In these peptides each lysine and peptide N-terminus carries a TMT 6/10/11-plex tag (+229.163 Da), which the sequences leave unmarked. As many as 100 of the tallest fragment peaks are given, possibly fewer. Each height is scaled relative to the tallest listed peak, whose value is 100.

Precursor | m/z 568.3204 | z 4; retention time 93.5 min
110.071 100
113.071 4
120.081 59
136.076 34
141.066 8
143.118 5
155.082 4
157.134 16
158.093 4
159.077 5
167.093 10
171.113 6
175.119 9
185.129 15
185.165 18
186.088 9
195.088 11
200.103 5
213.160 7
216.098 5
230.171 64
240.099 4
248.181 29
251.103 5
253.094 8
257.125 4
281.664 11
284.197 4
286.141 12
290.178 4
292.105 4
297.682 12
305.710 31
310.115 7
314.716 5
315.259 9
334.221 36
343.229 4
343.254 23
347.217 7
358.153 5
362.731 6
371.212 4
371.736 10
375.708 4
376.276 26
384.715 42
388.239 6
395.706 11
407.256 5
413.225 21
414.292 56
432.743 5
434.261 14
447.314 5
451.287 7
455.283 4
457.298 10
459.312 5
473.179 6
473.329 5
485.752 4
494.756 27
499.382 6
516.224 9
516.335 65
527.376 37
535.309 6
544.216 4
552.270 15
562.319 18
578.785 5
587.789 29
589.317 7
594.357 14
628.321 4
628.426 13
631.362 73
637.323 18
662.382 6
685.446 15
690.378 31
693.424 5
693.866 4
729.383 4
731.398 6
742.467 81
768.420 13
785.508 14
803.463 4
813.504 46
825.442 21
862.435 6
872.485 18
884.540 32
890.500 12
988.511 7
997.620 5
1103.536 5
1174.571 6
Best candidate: IALTGGAALVADYGHDGT[-18.0106]K 90%
Modified residues: dehydration on T18; Elemental formula: C96[13C]8H166N24[15N]2O30; Error: +2.3 ppm; Cleavages seen: 18 of 18; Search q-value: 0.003; Protein: Protein arginine methyltransferase NDUFAF7, mitochondrial (NDUFAF7, Q7L592); Protein positions: 289-307; Species: Homo sapiens; Precursor neutral mass: 2269.252 Da
Matched peaks:
Imm-H: 110.071
b6: 742.467
y4: 631.362
y3: 516.335
intact tag: 230.171
b2: 414.292
b7: 813.504
y5++: 384.715
b3: 527.376
Imm-Y: 136.076
b8: 884.540
y9++: 587.789
y7++: 494.756
y1: 376.276
b1: 343.254
y6: 825.442
y6++: 413.225
y10++: 637.323
int. LV-CO: 185.165
int. AL-CO: 157.134
b5: 685.446
y8++: 552.270
int. AL: 185.129
a7: 785.508
y5: 768.420
b4: 628.426
int. VAD: 286.141
int. GH: 195.088
int. GH-CO: 167.093
a1: 315.259
int. GGA: 186.088
int. HD: 253.094
int. GT[-18.0106]: 141.066
int. GHD: 310.115
int. LV: 213.160
y7: 988.511
int. VA: 171.113
int. DYGH: 473.179
y9: 1174.571
a3: 499.382
y9-H2O++: 578.785
int. YGH: 358.153
int. GAA: 200.103
int. TG: 159.077
y2: 459.312
y8: 1103.536
int. VA-CO: 143.118
b9: 997.620
int. TGG: 216.098
y11++: 693.866
int. ALV: 284.197
y7-H2O++: 485.752
y12++: 729.383
y5-H2O++: 375.708
int. GT[-18.0106]-CO: 113.071
int. GGAA: 257.125
y10-H2O++: 628.321

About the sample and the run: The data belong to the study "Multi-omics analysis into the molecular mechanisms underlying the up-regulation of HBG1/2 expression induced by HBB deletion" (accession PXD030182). The specimen is from Homo sapiens. Recorded for this sample: strain: HUDEP2; material: cells; mixed conditions: wild type and HBB knockout. The proteins were cleaved with trypsin. Instrument = LTQ Orbitrap; fragmentation = HCD.